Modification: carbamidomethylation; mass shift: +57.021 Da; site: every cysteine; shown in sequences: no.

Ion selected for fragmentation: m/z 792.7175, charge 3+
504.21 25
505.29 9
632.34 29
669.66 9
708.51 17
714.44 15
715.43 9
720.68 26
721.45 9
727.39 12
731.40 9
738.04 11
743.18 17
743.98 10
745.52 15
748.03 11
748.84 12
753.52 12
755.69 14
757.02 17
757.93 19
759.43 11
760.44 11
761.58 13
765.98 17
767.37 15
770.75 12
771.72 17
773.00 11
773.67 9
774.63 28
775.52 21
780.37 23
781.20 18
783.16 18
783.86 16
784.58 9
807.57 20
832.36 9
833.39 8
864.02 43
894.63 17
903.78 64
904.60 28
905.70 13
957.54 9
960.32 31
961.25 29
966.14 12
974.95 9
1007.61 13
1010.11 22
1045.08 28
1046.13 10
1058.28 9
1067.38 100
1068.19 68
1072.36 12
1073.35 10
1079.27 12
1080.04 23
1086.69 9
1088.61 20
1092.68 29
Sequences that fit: {"TVGAVAEVTEEEAEESLQDTIR": 0.99}
Modified residues: none; Monoisotopic mass: 2375.1340 Da; Mass error: -1.4 ppm; Intensity explained: 19%; Backbone bonds with an ion: 9 of 21; Measured neutral mass: 2375.131 Da; Order taken from the database: T1-V2, G3-V5, A6-E10, E11-E14, D19-T20, I21-R22
Fragment assignments: b17-H2O(2+) 864.02; y5 632.34; b20(2+) 1045.08; y4 504.21; y20(2+) 1088.61; b14(2+) 708.51; y6 745.52; b8 or y6-H2O 727.39; b15(2+) 773.00; y17(2+) 974.95; y4 13C 505.29; y7 832.36; b10 957.54

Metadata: Only two runs are present: one labelled as a control and one labelled 'PDSSalt', probably a salt treatment or a different sample type. The proteins were cleaved with trypsin. Fragmented using CID. The fragment scans are low resolution (about ±0.5 m/z).